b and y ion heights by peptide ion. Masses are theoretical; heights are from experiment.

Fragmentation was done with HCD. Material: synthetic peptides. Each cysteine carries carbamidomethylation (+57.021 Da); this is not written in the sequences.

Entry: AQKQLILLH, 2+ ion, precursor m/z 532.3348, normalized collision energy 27
156.077 [100] y1 / 200.103 [19] b2 / 269.161 [14] y2 / 328.198 [3] b3 / 382.245 [13] y3
398.258 [1] b7^2 / 432.787 [29] y7^2 / 456.257 [6] b4 / 495.329 [8] y4 / 496.816 [5] y8^2
569.341 [6] b5 / 608.413 [12] y5 / 682.425 [8] b6 / 736.472 [17] y6 / 795.509 [10] b7
864.567 [27] y7 / 908.593 [11] b8

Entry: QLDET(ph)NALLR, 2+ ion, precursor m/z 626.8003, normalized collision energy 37
175.119 [100] y1 / 242.150 [17] b2 / 288.203 [60] y2 / 357.177 [6] b3 / 401.287 [45] y3
472.324 [57] y4 / 586.367 [62] y5 / 1011.451 [13] y8

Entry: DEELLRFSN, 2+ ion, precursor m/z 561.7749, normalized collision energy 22
133.061 [44] y1 / 220.093 [29] y2 / 245.077 [93] b2 / 367.161 [29] y3 / 374.119 [94] b3
375.219 [1] y6^2 / 378.698 [4] b6^2 / 439.740 [13] y7^2 / 452.232 [3] b7^2 / 487.203 [51] b4
495.748 [11] b8^2 / 504.261 [2] y8^2 / 523.262 [77] y4 / 600.288 [18] b5 / 636.346 [100] y5
749.430 [66] y6 / 756.389 [40] b6 / 878.473 [69] y7 / 903.457 [23] b7 / 990.489 [38] b8

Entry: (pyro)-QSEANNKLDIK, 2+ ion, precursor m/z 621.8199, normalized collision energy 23
147.113 [19] y1 / 260.197 [100] y2 / 328.114 [6] b3 / 375.224 [9] y3 / 399.151 [3] b4
422.748 [2] y7^2 / 458.267 [14] y8^2 / 488.308 [5] y4 / 492.225 [1] b9^2 / 616.403 [3] y5
627.237 [3] b6 / 730.446 [5] y6 / 755.332 [1] b7 / 844.489 [5] y7 / 868.416 [4] b8
915.526 [2] y8 / 983.443 [97] b9 / 1096.527 [11] b10

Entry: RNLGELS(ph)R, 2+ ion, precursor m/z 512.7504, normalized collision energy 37
175.119 [17] y1 / 221.132 [2] b4^2 / 271.151 [12] b2 / 384.235 [14] b3 / 441.257 [29] b4
570.299 [100] b5 / 683.383 [10] b6

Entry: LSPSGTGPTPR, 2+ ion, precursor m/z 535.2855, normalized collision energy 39
175.119 [2] y1 / 201.123 [7] b2 / 272.172 [8] y2 / 373.219 [1] y3 / 435.227 [22] y9^2
470.272 [14] y4 / 527.294 [29] y5 / 628.341 [13] y6 / 685.363 [51] y7 / 772.395 [100] y8
869.448 [36] y9 / 956.480 [5] y10

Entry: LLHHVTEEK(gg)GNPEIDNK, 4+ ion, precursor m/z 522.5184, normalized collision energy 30
147.113 [7] y1 / 227.175 [8] b2 / 251.150 [6] b4^2 / 261.156 [51] y2 / 300.684 [6] b5^2
351.208 [7] b6^2 / 358.185 [100] y6^2 / 364.234 [10] b3 / 376.183 [25] y3 / 401.216 [2] b9^3
415.730 [6] b7^2 / 420.223 [3] b10^3 / 458.237 [6] b11^3 / 480.251 [4] b8^2 / 489.267 [60] y4
490.588 [5] b12^3 / 501.293 [16] b4 / 533.602 [2] b13^3 / 564.786 [6] y9^2 / 618.309 [22] y5
620.966 [7] y15^3 / 629.831 [24] b10^2 / 658.661 [4] y16^3 / 686.852 [20] b11^2 / 701.409 [4] b6
715.362 [87] y6 / 744.352 [4] y12^2 / 799.900 [8] b13^2 / 829.405 [5] y7 / 830.452 [8] b7
862.416 [3] y14^2 / 886.427 [8] y8 / 959.495 [15] b8

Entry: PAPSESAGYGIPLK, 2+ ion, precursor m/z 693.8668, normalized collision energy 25
147.113 [1] y1 / 169.097 [12] b2 / 357.250 [15] y3 / 470.334 [1] y4 / 482.225 [2] b5
527.355 [2] y5 / 609.822 [100] y12^2 / 645.340 [9] y13^2 / 747.440 [4] y7 / 818.477 [2] y8
905.509 [6] y9 / 1030.484 [7] b11 / 1034.552 [3] y10 / 1121.584 [4] y11 / 1218.636 [20] y12
1289.674 [2] y13

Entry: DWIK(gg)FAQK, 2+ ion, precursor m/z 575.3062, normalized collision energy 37
147.113 [25] y1 / 275.171 [18] y2 / 302.114 [100] b2 / 346.208 [41] y3 / 415.198 [6] b3
424.753 [5] y6^2 / 493.277 [76] y4 / 657.336 [1] b4 / 735.415 [84] y5 / 848.499 [56] y6

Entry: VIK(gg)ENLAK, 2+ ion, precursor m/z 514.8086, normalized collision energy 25
147.113 [9] y1 / 213.160 [25] b2 / 218.150 [7] y2 / 408.732 [21] y6^2 / 445.277 [4] y4
455.298 [10] b3 / 465.274 [35] y7^2 / 574.320 [23] y5 / 584.340 [2] b4 / 811.467 [4] b6
816.457 [100] y6 / 882.504 [6] b7 / 929.541 [9] y7

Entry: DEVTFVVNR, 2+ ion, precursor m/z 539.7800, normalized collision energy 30
175.119 [3] y1 / 245.077 [99] b2 / 289.162 [7] y2 / 317.687 [1] y5^2 / 344.145 [15] b3
368.211 [2] y6^2 / 388.230 [20] y3 / 417.745 [1] y7^2 / 445.193 [8] b4 / 487.299 [33] y4
634.367 [54] y5 / 735.415 [100] y6 / 834.483 [33] y7

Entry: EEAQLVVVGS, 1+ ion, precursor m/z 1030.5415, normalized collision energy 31
259.092 [24] b2 / 330.130 [26] b3 / 458.188 [75] b4 / 571.272 [100] b5 / 670.341 [99] b6
769.409 [51] b7

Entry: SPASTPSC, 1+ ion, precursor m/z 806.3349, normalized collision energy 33
179.048 [12] y1 / 185.092 [16] b2 / 256.129 [19] b3 / 266.081 [18] y2 / 343.161 [7] b4
363.133 [100] y3 / 444.209 [10] b5 / 464.181 [13] y4

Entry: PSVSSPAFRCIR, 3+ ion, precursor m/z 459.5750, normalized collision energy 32
175.119 [5] y1 / 185.092 [7] b2 / 448.234 [1] y3 / 460.250 [6] y7^2 / 503.766 [5] y8^2
547.282 [28] y9^2 / 596.816 [36] y10^2 / 640.332 [100] y11^2